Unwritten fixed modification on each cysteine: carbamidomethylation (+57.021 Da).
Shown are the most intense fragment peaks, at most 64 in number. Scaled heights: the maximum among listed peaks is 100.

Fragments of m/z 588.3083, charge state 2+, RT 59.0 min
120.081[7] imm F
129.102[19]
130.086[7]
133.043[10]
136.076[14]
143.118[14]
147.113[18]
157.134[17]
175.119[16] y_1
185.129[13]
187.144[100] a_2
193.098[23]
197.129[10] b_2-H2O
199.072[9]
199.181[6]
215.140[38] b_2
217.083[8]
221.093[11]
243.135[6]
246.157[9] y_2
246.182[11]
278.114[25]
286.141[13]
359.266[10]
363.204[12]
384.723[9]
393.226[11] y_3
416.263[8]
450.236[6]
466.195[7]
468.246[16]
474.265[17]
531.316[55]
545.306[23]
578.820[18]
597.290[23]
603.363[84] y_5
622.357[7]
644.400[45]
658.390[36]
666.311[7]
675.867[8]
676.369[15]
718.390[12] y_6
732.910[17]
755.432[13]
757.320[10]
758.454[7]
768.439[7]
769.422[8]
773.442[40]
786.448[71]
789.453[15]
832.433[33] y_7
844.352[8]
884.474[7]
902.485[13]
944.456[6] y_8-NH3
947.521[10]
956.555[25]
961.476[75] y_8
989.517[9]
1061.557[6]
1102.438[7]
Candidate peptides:
#1 TLENDPLFAR (99%)
Mods: none | Chemical formula: C52H82N14O17 | Share of listed intensity explained: 33% | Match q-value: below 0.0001 | Protein match: Peroxisomal acyl-coenzyme A oxidase 3 (Acox3, A0A9J7EZI5) | Location: 156-165 | Organism: Cricetulus griseus | Order not fixed by the main ion series: T1-L2, P6-L7
Another precursor seems to contribute: GYGIQIEQIR (2+, m/z 588.82): 221.093 b_2, 278.114 b_3, 416.263 y_3, 545.306 y_4, 658.390 y_5, 786.448 y_6, 956.555 y_8

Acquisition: Species sampled: Cricetulus griseus. Recorded for this sample: strain: CHO-K1GS (non-antibody producing); material: cell pellet; medium: CD FortiCHO with 4 mM L-glutamine; treatment: cycloheximide before harvest; dose: 100 µg/ml for 5 min; time: 96 h (exponential phase). The proteins were cleaved with trypsin. Mass spectrometer: Orbitrap Eclipse. Fragmentation method: HCD.